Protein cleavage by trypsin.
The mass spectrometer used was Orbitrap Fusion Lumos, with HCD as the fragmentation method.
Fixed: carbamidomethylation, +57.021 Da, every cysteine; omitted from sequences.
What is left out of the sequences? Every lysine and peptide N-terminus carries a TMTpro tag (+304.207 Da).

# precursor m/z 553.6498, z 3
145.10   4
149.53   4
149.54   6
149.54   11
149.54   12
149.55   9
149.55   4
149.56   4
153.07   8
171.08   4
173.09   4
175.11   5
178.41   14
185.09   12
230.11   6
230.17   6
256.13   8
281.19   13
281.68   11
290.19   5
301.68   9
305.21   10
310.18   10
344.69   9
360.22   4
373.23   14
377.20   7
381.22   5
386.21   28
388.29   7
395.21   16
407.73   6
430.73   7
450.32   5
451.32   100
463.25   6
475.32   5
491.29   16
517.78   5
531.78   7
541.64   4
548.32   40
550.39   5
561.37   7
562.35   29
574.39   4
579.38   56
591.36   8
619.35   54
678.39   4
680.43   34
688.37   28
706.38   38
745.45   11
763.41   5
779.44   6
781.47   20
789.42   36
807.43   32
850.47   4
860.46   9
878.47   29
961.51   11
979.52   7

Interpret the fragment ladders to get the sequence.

The precursor at m/z 553.6498 with charge 3+ has a neutral mass of 1657.928 Da.

y fragments, read from the C-terminus, starting with one water and one proton (19.018):
y1 451.32: +432.30 = K(+304.21)
y2 579.38: +128.06 = Q
y3 680.43: +101.05 = T
y4 781.47: +101.04 = T
Last y ion to whole peptide (MH+): 877.46 = a stretch that the mass alone does not identify

Starting from a proton (1.007), the b series reads from the N-terminus:
b1 491.29: +490.28 = W with the terminal +304.21
b2 548.32: +57.03 = G
b3 619.35: +71.03 = A
b4 706.38: +87.03 = S
b5 807.43: +101.05 = T
b6 878.47: +71.04 = A
b7 979.52: +101.05 = T
Beyond the last b ion, up to the whole peptide (MH+, less water): 661.40 = a stretch that the mass alone does not identify

For the matched peptide, WGASTATTQK, the calculated mass is 1657.928 Da.

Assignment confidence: firm
Labelled peaks:
ion	m/z
int TA-CO	145.10
int TA	173.09
int TQ	230.11
y2-NH3 2+	281.68
y2 2+	290.19
whole tag	305.21
y1	451.32
b1	491.29
b2	548.32
y2-H2O	561.37
y2-NH3	562.35
y2	579.38
a3	591.36
b3	619.35
a4	678.39
y3	680.43
b4-H2O	688.37
b4	706.38
a5	779.44
y4	781.47
b5-H2O	789.42
b5	807.43
a6	850.47
b6-H2O	860.46
b6	878.47
b7-H2O	961.51
b7	979.52